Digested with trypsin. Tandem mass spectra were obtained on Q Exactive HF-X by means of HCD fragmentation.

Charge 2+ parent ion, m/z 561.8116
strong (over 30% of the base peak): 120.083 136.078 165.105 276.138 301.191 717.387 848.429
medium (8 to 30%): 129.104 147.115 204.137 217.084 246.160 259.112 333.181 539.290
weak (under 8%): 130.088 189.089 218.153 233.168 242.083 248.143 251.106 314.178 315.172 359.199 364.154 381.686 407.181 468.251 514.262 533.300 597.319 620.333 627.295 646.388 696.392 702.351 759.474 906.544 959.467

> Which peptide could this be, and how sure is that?
TDFIEELKK
Est. probability: 99%

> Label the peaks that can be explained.
F immonium: 120.083
y1-H2O: 129.104
y1: 147.115
b2: 217.084
y5: 646.388
y7: 906.544
a2: 189.089
y6: 759.474
y1-NH3: 130.088
b3: 364.154
Further peaks fit a co-eluting peptide: FQMPSSIEGK, 2+, precursor 562.28. Ions: y2 204.137, b2 276.138, y3 333.181, b3 407.181, y5 533.300, y6 620.333, y7 717.387, y8 848.429